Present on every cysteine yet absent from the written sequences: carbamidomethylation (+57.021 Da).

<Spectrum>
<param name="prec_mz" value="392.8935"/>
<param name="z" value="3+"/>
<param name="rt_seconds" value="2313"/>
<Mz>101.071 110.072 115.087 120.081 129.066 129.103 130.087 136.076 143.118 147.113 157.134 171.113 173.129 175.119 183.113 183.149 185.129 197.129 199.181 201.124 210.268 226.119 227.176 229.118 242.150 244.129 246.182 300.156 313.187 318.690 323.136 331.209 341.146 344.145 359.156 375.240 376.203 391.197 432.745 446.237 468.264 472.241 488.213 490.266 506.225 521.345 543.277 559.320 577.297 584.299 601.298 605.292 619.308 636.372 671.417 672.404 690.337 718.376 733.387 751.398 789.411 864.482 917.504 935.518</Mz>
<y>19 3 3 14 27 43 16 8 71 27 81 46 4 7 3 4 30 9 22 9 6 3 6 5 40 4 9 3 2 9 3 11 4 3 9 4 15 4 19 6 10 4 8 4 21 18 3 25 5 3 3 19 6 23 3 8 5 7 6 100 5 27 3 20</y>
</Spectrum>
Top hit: AGLALN[Deamidated]DKFVK
Conf.: confident
Formula: C54H89N13O16 | Cleavages seen: 9 of 10 | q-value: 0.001 | Neutral mass: 1175.659 Da | Order taken from the database: A1-G2
Labelled peaks: 147.113 y1, 246.182 y2, 197.129 y3^2, 521.345 y4, 636.372 y5, 318.690 y5^2, 751.398 y6, 376.203 y6^2, 864.482 y7, 432.745 y7^2, 935.518 y8, 468.264 y8^2, 129.066 b2, 242.150 b3, 313.187 b4, 129.103 y1-H2O, 130.087 y1-NH3, 375.240 y3-H2O, 733.387 y6-H2O, 917.504 y8-H2O, 101.071 a2, 143.118 int(GL-CO), 157.134 int(LA-CO), 171.113 int(GL), 185.129 int(LA), 201.124 int(LN[Deamidated]-CO), 229.118 int(LN[Deamidated]), 244.129 int(DK), 300.156 int(ALN[Deamidated]), 344.145 int(LN[Deamidated]D), 359.156 int(N[Deamidated]DK), 391.197 int(DKF), 472.241 int(LN[Deamidated]DK), 490.266 int(DKFV), 506.225 int(N[Deamidated]DKF), 120.081 immonium F

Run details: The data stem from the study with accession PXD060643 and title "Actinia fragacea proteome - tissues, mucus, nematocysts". Species of origin: Actinia fragacea. Sample details: extract: SDT buffer protein extract, trypsin digest. For digestion, trypsin was used. Fragmentation by HCD; spectra measured on Q Exactive HF.